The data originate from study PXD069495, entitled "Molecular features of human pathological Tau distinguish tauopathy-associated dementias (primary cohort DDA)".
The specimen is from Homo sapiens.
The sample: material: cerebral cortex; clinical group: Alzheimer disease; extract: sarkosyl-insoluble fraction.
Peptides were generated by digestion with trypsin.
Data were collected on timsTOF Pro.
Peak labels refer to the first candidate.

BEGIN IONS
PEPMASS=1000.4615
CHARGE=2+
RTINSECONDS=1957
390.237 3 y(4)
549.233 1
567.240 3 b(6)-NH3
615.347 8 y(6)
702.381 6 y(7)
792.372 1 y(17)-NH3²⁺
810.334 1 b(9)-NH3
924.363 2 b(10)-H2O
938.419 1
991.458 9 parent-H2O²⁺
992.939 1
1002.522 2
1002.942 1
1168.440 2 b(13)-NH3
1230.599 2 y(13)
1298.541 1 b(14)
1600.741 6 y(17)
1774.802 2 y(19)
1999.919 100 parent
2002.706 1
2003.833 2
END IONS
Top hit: QPSSPSGEGDGGELSPQGVSK (0.90)
Chemical formula: C81H130N24O35; Monoisotopic mass: 1998.9130 Da; Intensity explained: 94%; Cleavages seen: 6 of 20; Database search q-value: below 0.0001; Protein match: Raftlin (RFTN1, Q14699); Species: Homo sapiens; Residues whose order the peaks leave open: Q1-P2, P5-E8, G9-L14, P16-Q17, G18-K21